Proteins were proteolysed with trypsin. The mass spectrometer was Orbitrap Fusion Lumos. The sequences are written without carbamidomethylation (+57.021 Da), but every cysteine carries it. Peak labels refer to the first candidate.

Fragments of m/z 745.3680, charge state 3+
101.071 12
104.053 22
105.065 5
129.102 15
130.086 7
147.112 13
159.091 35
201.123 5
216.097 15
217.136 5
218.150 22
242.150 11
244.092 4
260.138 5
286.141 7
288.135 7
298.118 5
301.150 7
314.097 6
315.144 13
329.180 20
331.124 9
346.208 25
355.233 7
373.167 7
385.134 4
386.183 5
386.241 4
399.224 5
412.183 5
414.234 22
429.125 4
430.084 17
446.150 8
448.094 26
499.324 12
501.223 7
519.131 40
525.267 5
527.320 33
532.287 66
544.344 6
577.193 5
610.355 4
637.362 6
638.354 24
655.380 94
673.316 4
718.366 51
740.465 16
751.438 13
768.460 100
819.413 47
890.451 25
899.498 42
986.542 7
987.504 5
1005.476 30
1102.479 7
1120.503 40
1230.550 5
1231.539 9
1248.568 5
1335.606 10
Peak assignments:
147.112: y1
218.150: y2
346.208: y3
532.287: y4
718.366: y5
819.413: y6
890.451: y7
1005.476: y8
1120.503: y9
1248.568: y10
1335.606: y11
301.150: b3
414.234: b4
527.320: b5
655.380: b6
768.460: b7
899.498: b8
986.542: b9
129.102: y1-H2O
130.086: y1-NH3
201.123: y2-NH3
329.180: y3-NH3
1230.550: y10-H2O
1231.539: y10-NH3
637.362: b6-H2O
638.354: b6-NH3
751.438: b7-NH3
386.241: a4
499.324: a5
740.465: a7
216.097: int SQ
242.150: int LQ
244.092: int QD
260.138: int TW-CO
286.141: int GDI
288.135: int TW
315.144: int WQ
331.124: int SQD
355.233: int ILQ
373.167: int WW
386.183: int WQA
399.224: int GDIL
446.150: int SQDD
501.223: int WWQ
101.071: imm(Q)
104.053: imm(M)
159.091: imm(W)
Best match: KGDILQIMSQDDATWWQAK, 99%
Molecular formula: C99H152N26O31S; Monoisotopic mass: 2233.0838 Da; Precursor error: -0.7 ppm; Explained intensity: 86%; Precursor neutral mass: 2233.082 Da; Order not fixed by the main ion series: K1-D3